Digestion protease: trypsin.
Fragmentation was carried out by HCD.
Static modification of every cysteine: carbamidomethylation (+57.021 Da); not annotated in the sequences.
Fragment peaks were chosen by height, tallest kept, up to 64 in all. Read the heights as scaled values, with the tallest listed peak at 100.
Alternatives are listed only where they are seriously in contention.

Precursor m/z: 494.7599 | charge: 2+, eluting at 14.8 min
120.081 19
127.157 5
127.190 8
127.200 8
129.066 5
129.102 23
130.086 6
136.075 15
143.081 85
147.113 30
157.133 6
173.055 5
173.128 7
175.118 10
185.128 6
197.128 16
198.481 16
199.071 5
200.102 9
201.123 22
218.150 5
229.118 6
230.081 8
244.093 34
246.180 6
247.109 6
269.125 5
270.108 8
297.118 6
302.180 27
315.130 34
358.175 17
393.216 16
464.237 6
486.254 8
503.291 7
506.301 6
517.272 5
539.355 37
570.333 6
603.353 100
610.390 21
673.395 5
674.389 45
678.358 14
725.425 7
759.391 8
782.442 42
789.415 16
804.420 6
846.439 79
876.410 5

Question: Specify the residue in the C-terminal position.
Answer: Lysine [K].

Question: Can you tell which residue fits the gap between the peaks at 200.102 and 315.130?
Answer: The spacing of 115.028 matches aspartate (D), whose residue mass is 115.027.

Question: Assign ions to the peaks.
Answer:
- y_1 +K, 147.11
- y_2 +V, 246.18
- y_3 +M[Oxidation], 393.22
- y_4 +I, 506.30
- y_5 +P, 603.35
- y_5^2, 302.18
- y_6 +A, 674.39
- y_7 +D, 789.42
- y_8 +G, 846.44
- b_2 +AA, 143.08
- b_3 +G, 200.10
- b_4 +D, 315.13
- y_1-H2O, 129.10
- y_1-NH3, 130.09
- y_5-CH4SO, 539.36
- y_6-CH4SO, 610.39
- y_8-CH4SO, 782.44
- b_4-H2O, 297.12
- internal AG, 129.07
- internal GD, 173.06
- internal AGD, 244.09
- internal M[Oxidation]V, 247.11

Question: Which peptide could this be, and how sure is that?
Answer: AAGDAPIM[Oxidation]VK 99%